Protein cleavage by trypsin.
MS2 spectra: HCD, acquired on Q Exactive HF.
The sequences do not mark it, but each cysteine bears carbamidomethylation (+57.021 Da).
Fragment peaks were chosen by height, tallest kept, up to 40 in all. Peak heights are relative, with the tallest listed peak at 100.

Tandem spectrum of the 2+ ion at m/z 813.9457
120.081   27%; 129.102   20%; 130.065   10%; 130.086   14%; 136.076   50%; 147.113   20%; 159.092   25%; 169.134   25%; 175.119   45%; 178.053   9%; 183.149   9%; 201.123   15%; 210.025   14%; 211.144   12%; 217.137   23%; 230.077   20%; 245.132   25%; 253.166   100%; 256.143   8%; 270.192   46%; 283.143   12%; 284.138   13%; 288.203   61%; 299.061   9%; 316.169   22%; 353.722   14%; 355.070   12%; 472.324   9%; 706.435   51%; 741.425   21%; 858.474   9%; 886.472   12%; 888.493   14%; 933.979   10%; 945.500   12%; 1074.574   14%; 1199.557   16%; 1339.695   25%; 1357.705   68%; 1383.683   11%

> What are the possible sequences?
IRPWWFPVQELR, 90%

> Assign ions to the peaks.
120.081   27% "imm. F"; 129.102   20% "unknown"; 130.065   10% "unknown"; 130.086   14% "unknown"; 136.076   50% "unknown"; 147.113   20% "unknown"; 159.092   25% "imm. W"; 169.134   25% "unknown"; 175.119   45% "y1"; 178.053   9% "unknown"; 183.149   9% "unknown"; 201.123   15% "unknown"; 210.025   14% "unknown"; 211.144   12% "unknown"; 217.137   23% "unknown"; 230.077   20% "unknown"; 245.132   25% "unknown"; 253.166   100% "b2-NH3"; 256.143   8% "internal-PW-CO"; 270.192   46% "b2"; 283.143   12% "unknown"; 284.138   13% "internal-PW"; 288.203   61% "y2"; 299.061   9% "unknown"; 316.169   22% "unknown"; 353.722   14% "unknown"; 355.070   12% "unknown"; 472.324   9% "unknown"; 706.435   51% "unknown"; 741.425   21% "y6"; 858.474   9% "a6"; 886.472   12% "b6"; 888.493   14% "y7"; 933.979   10% "unknown"; 945.500   12% "unknown"; 1074.574   14% "y8"; 1199.557   16% "unknown"; 1339.695   25% "b10"; 1357.705   68% "y10"; 1383.683   11% "unknown"

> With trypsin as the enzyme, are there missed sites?
Zero.